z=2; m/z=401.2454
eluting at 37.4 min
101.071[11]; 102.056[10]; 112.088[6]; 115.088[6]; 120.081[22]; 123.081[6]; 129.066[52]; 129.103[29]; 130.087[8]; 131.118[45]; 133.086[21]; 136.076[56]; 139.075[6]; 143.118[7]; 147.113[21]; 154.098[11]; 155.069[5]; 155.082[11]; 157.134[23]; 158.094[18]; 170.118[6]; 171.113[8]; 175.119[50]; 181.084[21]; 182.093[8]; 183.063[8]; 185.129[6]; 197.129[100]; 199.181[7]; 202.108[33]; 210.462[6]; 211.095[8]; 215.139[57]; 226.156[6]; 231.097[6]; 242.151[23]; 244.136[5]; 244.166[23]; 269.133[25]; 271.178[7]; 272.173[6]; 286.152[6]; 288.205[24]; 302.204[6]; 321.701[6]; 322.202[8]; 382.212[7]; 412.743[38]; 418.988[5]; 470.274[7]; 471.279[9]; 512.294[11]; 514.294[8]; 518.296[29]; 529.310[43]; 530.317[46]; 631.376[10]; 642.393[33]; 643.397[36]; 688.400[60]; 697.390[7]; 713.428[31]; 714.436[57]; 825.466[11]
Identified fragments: 175.119 y1 +R; 288.205 y2 +L; 518.296 y4 +TE; 631.376 y5 +I; 688.400 y6 +G; 171.113 b2 +IG; 514.294 b5 +ITE; 158.094 y1-NH3; 271.178 y2-NH3; 143.118 a2; 102.056 imm. E; 112.088 imm. R-NH3
Best hit: IGITELR
Conf.: 0.95
Modifications: none | Calculated monoisotopic mass: 800.4756 Da | Intensity explained: 18% | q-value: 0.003 | Species: Phaeodactylum tricornutum | Measured neutral mass: 800.476 Da

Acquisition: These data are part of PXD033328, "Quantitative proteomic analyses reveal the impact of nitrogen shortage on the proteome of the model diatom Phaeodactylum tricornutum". Biological source: Phaeodactylum tricornutum. Conditions of this sample: strain: Pt1 CCMP2561; material: cells; time: 7 days. Protease: trypsin. Instrument: Q Exactive HF (fragmentation by HCD).